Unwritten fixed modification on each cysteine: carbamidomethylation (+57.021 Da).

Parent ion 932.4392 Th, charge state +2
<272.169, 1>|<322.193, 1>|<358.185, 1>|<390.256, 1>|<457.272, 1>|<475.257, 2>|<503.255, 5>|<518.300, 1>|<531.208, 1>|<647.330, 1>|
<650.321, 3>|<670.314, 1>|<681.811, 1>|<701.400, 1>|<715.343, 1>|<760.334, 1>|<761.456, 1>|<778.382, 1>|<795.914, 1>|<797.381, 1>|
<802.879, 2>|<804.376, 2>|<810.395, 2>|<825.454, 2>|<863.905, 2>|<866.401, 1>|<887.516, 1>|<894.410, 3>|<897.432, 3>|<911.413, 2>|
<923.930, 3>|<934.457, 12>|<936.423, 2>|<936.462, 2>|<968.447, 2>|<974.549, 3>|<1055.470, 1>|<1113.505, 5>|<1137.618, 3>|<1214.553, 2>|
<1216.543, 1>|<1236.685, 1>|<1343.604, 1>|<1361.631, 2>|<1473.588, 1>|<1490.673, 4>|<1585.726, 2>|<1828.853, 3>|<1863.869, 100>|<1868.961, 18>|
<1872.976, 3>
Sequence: M(ox)LLEFTDTSYEEK(hib)R (prob. 90%)
Modifications: oxidation on M1 and hydroxyisobutyrylation on K13
Formula: C81H126N18O30S
Precursor mass error: +1.6 ppm
Intensity explained: 62%
Backbone bonds with an ion: 9 of 13
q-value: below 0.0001
From protein: Glutathione S-transferase Mu 5 (Gstm5, P48774)
Observed mass: 1862.864 Da
Fragment assignments:
<272.169, 1> [unassigned]|<322.193, 1> [unassigned]|<358.185, 1> [unassigned]|<390.256, 1> [unassigned]|<457.272, 1> [unassigned]|<475.257, 2> [a4]|<503.255, 5> [b4]|<518.300, 1> [y3]|<531.208, 1> [unassigned]|<647.330, 1> [y4]|
<650.321, 3> [b5]|<670.314, 1> [unassigned]|<681.811, 1> [unassigned]|<701.400, 1> [unassigned]|<715.343, 1> [unassigned]|<760.334, 1> [unassigned]|<761.456, 1> [unassigned]|<778.382, 1> [unassigned]|<795.914, 1> [unassigned]|<797.381, 1> [unassigned]|
<802.879, 2> [unassigned]|<804.376, 2> [unassigned]|<810.395, 2> [y5]|<825.454, 2> [unassigned]|<863.905, 2> [unassigned]|<866.401, 1> [b7]|<887.516, 1> [unassigned]|<894.410, 3> [unassigned]|<897.432, 3> [y6]|<911.413, 2> [unassigned]|
<923.930, 3> [parent-NH3++]|<934.457, 12> [unassigned]|<936.423, 2> [unassigned]|<936.462, 2> [unassigned]|<968.447, 2> [unassigned]|<974.549, 3> [unassigned]|<1055.470, 1> [unassigned]|<1113.505, 5> [y8]|<1137.618, 3> [unassigned]|<1214.553, 2> [y9]|
<1216.543, 1> [unassigned]|<1236.685, 1> [unassigned]|<1343.604, 1> [y10-H2O]|<1361.631, 2> [y10]|<1473.588, 1> [unassigned]|<1490.673, 4> [y11]|<1585.726, 2> [y12-H2O]|<1828.853, 3> [unassigned]|<1863.869, 100> [parent]|<1868.961, 18> [unassigned]|
<1872.976, 3> [unassigned]

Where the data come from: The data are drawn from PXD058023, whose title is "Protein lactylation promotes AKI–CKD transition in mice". The sample derives from Mus musculus. Sample conditions: material: kidney. Peptides were generated by digestion with trypsin. For these measurements the instrument was timsTOF Pro. Processing: isotope clusters collapsed and converted to charge 1; other peaks left as measured.